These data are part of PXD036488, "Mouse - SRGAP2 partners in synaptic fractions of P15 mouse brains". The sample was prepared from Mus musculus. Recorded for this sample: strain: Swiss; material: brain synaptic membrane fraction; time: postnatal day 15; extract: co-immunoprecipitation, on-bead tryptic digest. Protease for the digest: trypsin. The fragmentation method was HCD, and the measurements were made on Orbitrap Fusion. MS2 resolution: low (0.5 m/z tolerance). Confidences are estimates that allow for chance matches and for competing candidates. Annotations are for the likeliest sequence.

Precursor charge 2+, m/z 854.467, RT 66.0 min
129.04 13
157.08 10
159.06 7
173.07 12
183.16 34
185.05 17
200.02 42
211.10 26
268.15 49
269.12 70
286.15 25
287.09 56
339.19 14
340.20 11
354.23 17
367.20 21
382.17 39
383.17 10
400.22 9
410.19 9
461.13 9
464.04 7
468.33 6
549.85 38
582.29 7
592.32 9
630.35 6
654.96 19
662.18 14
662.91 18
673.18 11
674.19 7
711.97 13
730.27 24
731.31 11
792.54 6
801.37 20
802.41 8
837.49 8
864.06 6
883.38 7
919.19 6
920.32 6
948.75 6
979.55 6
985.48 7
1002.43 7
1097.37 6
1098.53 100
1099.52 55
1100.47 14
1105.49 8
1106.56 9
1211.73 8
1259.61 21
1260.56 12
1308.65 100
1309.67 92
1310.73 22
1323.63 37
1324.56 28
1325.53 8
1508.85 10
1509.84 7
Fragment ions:
mz,ion
461.13,y5
673.18,y7
730.27,y8
801.37,y9
1098.53,y12
549.85,y12^2
1211.73,y13
1308.65,y14
654.96,y14^2
1508.85,y16
200.02,b2
287.09,b3
400.22,b4
129.04,y1-H2O
286.15,y3-NH3
269.12,b3-H2O
382.17,b4-H2O
592.32,b6-H2O
582.29,a6
731.31,y8 13C
802.41,y9 13C
1099.52,y12 13C
1309.67,y14 13C
1509.84,y16 13C
Best match: AQSLPLPSLAGPDASVGK
Certainty: 0.99
Modified residues: none; Formula: C75H126N20O25; Explained intensity: 59%; Backbone bonds with an ion: 9 of 17; Protein: Spectrin beta chain (Sptb, Q3UGX2); Position in protein: 2298-2315; Taxon: Mus musculus